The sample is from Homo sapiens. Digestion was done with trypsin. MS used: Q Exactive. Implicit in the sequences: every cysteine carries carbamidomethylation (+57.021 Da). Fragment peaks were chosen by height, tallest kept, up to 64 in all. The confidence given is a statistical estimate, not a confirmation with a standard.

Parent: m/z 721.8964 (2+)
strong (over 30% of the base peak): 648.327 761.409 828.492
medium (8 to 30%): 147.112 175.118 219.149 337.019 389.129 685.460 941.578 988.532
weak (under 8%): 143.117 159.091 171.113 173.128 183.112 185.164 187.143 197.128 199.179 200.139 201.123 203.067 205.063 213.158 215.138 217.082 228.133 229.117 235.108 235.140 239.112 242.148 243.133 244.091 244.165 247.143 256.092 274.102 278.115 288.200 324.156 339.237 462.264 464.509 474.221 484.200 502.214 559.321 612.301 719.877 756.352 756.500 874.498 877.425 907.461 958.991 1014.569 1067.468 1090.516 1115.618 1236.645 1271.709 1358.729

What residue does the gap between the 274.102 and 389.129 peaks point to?
That is a gap of 115.027, so it matches aspartate (D) (residue mass 115.027).

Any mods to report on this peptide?
The answer is no.

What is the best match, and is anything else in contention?
DSADLLPLDSLKR
Certainty: confident, 99%
Not ruled out: none

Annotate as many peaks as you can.
y7: 828.49
y1: 175.12
y8: 941.58
b4: 389.13
b3: 274.10
a5: 474.22
b5: 502.21
b3-18: 256.09
b5-18: 484.20
b2: 203.07

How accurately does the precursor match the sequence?
m/z calculated: 721.8961. Resulting error: +0.4 ppm.